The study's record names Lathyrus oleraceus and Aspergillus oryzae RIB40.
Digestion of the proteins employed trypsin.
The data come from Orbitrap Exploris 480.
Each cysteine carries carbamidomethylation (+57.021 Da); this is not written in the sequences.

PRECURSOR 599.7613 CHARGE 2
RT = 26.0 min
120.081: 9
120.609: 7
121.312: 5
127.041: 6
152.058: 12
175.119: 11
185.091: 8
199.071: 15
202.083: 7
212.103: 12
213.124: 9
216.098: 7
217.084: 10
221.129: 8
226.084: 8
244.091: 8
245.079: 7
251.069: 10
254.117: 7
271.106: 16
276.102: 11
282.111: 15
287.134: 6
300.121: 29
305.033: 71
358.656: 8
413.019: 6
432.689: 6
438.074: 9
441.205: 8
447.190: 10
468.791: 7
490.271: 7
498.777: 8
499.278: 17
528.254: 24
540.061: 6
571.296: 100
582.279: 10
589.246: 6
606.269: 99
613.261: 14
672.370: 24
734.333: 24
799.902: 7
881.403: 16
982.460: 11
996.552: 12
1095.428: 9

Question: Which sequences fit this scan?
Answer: DTTFQPCSSR, confident

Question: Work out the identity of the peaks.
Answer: F immonium 120.081, y1 175.119, b2-H2O 199.071, b2 217.084, b3-H2O 300.121, y7-NH3++ 432.689, y7++ 441.205, b4-H2O 447.190, y5-NH3 589.246, y5 606.269, y6 734.333, y7 881.403, y8 982.460

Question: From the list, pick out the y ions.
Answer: y1, y5, y6, y7 and y8.

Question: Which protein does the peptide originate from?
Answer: glucan 1,4-alpha-glucosidase (AO090003000321, Q2ULP9, Aspergillus oryzae), residues 291 to 300.

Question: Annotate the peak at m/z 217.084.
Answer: It is b2 at m/z 217.084: the first 2 residues (DT), charge 1+.

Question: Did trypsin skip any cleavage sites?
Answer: No missed cleavages.